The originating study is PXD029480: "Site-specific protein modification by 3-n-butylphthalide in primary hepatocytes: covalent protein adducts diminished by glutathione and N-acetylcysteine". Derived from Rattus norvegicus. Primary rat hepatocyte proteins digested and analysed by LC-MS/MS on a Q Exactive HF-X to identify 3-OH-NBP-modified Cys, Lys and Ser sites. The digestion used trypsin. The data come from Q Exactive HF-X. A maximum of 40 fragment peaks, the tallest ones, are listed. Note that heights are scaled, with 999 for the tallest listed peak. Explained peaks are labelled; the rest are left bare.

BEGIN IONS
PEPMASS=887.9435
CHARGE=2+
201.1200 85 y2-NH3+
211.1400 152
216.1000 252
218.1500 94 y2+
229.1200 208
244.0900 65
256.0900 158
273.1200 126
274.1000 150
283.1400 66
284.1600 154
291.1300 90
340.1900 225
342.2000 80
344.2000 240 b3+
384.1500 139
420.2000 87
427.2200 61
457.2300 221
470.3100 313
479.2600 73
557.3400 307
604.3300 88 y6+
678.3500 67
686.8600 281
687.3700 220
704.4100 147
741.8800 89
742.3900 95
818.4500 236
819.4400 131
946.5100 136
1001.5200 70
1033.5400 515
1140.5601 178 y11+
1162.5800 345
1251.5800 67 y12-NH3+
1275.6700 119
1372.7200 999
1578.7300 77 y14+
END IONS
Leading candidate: PVFYQGTYSQALSDAK
Confidence: favoured, 70%
Close rivals: something else (outside chance, 30%)
Neutral mass: 1773.872 Da